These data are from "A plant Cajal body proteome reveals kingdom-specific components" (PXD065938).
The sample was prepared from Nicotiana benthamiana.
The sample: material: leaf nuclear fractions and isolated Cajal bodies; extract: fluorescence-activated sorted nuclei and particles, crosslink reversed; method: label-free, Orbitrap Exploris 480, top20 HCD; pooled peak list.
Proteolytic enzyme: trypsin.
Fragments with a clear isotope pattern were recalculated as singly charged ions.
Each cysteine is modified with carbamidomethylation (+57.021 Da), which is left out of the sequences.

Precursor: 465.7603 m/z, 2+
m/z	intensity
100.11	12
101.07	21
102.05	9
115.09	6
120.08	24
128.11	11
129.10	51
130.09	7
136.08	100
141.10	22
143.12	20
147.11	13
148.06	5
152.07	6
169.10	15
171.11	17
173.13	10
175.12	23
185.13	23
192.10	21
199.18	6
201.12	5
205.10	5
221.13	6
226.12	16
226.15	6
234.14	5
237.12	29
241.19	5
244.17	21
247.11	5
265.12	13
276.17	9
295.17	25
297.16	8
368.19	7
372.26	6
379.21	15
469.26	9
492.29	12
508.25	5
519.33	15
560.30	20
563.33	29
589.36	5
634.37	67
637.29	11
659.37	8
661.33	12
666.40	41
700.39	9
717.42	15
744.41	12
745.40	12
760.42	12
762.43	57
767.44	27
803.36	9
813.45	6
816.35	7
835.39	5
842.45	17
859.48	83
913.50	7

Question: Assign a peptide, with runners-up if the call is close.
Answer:
#1 APQAALGFR | firm

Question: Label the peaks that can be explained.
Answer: 101.07 is imm(Q), 120.08 is imm(F), 141.10 is a2, 169.10 is b2, 175.12 is y1, 297.16 is b3, 368.19 is b4, 379.21 is y3, 492.29 is y4, 563.33 is y5, 634.37 is y6, 745.40 is y7-NH3, 762.43 is y7, 842.45 is y8-NH3, 859.48 is y8

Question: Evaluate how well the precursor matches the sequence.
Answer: Compared with the calculated m/z (465.7614), the error amounts to -2.4 ppm.

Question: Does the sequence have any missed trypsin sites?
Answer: No.